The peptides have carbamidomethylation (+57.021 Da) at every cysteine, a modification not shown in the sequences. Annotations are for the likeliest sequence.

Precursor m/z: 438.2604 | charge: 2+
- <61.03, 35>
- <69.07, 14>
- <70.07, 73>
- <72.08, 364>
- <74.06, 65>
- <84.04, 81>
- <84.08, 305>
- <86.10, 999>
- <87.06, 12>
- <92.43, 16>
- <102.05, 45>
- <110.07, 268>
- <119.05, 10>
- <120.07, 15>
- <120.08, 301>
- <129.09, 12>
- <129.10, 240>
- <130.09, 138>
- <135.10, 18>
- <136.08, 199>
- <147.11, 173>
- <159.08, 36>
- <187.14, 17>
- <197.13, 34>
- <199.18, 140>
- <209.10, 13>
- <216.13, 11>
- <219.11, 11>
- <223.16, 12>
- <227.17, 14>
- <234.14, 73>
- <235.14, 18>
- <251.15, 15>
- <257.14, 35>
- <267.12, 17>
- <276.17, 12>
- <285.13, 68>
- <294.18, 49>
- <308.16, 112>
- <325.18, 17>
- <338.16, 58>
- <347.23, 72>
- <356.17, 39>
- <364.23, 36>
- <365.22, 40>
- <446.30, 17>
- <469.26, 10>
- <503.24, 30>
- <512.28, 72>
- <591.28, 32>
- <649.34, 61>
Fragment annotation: immonium K-NH3 84.08, immonium L/I 86.10, immonium H 110.07, immonium F 120.08, y1-H2O 129.10, y1-NH3 130.09, y1 147.11, a2 199.18, int(FA) 219.11, int(LH-CO) 223.16, b2 227.17, int(LH) 251.15, int(HF-CO) 257.14, y2-H2O 276.17, int(HF) 285.13, y2 294.18, y5(2+) 325.18, int(HFA) 356.17, b3 364.23, y3 365.22, int(HFAF) 503.24, y4 512.28, y5 649.34
Leading candidate: LLHFAFK (strong, 95%)
Modifications: none
Theoretical neutral mass: 874.5065 Da
Precursor mass error: -0.3 ppm
Intensity explained: 68%
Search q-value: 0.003
Protein: Glutamyl-tRNA reductase (hemA, P56125)
Precursor neutral mass: 874.506 Da

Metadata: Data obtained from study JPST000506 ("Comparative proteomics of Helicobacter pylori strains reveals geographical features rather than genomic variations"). The sample: organism: Helicobacter pylori. Proteins were cut into peptides with trypsin.